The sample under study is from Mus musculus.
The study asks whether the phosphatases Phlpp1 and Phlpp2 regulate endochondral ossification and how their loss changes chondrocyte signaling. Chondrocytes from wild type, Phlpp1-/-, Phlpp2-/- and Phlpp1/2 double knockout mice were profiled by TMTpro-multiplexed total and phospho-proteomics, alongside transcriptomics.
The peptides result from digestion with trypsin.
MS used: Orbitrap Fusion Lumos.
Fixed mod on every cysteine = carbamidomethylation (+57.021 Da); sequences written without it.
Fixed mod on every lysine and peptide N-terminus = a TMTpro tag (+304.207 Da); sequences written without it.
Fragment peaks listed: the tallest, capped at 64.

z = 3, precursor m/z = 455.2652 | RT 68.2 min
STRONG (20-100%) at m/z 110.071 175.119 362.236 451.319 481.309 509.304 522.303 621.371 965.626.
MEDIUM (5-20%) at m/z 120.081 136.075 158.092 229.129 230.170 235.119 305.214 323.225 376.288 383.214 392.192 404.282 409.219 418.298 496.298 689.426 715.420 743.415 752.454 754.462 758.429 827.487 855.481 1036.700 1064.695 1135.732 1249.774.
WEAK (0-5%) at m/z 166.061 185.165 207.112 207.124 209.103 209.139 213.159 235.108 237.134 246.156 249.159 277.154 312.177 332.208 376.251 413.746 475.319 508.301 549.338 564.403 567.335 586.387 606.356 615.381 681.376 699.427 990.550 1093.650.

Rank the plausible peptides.
GFPHVIYAR
Confidence: almost certain

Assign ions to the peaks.
y1 (175.119); y2 (246.156); y3 (409.219); y4 (522.303); y5 (621.371); y6 (758.429); y7 (855.481); b1 (362.236); b2 (509.304); b3 (606.356); b4 (743.415); y1-NH3 (158.092); y2-NH3 (229.129); y3-NH3 (392.192); a2 (481.309); a4 (715.420); internal VI-CO (185.165); internal YA-CO (207.112); internal PH-CO (207.124); internal HV-CO (209.139); internal VI (213.159); internal YA (235.108); internal PH (235.119); internal HV (237.134); internal IY-CO (249.159); internal IY (277.154); Imm-H (110.071); Imm-F (120.081); Imm-Y (136.075); cleaved tag (305.214)

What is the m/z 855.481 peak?
The peak at m/z 855.481 belongs to y7, i.e. the last 7 residues (PHVIYAR), charge 1+.

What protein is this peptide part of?
Mothers against decapentaplegic homolog 4 (Smad4, P97471), residues 89 to 97.